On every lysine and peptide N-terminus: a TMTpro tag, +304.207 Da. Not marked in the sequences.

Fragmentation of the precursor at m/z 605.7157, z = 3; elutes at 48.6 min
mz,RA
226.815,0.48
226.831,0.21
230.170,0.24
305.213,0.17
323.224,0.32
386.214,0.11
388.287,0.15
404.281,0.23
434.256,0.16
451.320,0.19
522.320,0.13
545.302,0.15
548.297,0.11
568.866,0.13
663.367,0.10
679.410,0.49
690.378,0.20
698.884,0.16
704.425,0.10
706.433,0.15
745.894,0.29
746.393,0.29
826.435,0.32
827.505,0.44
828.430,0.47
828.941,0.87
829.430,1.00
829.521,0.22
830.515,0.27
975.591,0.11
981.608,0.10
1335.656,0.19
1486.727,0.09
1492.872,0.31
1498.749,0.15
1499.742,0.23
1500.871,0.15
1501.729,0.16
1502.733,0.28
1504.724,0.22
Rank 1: VTAQKPMK [high]
Modified residues: only the fixed ones | Chemical formula: C63[13C]21H146N14[15N]6O20S | Monoisotopic mass: 1814.1270 Da | Cleavages seen: 4 of 7 | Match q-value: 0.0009 | Protein: Organic solvent tolerance-like N-terminal domain-containing protein (Bd0840, Q6MPL1) | Residues: 207-214 | Taxon: Bdellovibrio bacteriovorus | Observed mass: 1814.125 Da
Assignments:
whole tag 305.213
b1 404.281
y1 451.320
b5^2 568.866
y3 679.410
b4 704.425
y7^2 706.433

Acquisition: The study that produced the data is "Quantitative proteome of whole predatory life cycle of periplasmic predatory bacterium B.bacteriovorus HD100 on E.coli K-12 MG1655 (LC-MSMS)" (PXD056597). The sample was prepared from Bdellovibrio bacteriovorus HD100. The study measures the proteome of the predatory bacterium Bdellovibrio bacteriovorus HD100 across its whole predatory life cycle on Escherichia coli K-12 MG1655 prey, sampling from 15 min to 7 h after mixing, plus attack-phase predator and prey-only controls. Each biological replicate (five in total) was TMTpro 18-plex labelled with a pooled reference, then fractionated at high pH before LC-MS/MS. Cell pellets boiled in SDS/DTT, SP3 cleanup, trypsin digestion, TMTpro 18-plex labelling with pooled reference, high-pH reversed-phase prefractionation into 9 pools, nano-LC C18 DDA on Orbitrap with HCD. Experimental condition: strain: HD100 and K-12 MG1655; material: cell pellet; genotype: wild type; medium: Ca/HEPES buffer. Protein digestion was performed with trypsin. Instrument of acquisition: Orbitrap Fusion Lumos.